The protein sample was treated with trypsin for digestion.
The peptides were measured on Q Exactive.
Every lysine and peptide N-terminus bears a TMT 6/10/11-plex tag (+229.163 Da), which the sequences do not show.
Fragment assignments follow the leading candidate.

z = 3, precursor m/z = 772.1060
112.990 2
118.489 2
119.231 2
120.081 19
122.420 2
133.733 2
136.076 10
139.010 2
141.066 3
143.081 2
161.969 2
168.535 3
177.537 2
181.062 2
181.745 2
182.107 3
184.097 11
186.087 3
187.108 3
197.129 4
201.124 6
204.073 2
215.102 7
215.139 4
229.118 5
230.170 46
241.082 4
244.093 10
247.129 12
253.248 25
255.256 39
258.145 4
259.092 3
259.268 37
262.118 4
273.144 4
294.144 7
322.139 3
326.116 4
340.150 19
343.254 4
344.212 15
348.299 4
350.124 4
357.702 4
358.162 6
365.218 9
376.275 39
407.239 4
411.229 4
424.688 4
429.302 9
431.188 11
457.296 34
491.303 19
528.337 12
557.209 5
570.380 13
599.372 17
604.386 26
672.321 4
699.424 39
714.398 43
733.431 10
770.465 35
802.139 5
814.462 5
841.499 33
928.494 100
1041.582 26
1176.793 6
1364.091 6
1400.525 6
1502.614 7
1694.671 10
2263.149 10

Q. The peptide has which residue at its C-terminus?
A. Lysine, written K.

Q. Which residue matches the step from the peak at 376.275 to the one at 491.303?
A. A difference of 115.028 is observed; it matches aspartate (D), residue mass 115.027.

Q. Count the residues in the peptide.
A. 17 residues.

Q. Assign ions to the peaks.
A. tag ion = 230.17, internal ELD-H2O = 340.15, b1 = 343.25, internal ELD = 358.16, y1 = 376.28, a2 = 429.30, b2 = 457.30, y2 = 491.30, b3 = 528.34, b4 = 599.37, y3 = 604.39, b5 = 714.40, y4 = 733.43, b7 = 928.49, b8 = 1041.58

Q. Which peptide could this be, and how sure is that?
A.
* INAADVDIIANELELDK, high

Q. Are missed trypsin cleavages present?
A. It has none.

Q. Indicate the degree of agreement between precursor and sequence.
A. The error is +5.5 ppm relative to the theoretical m/z of 772.1017.

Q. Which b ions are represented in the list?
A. b1, b2, b3, b4, b5, b7 and b8.

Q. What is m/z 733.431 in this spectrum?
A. The ion observed at m/z 733.431 is y4. It represents the last 4 residues (ELDK), charge 1+.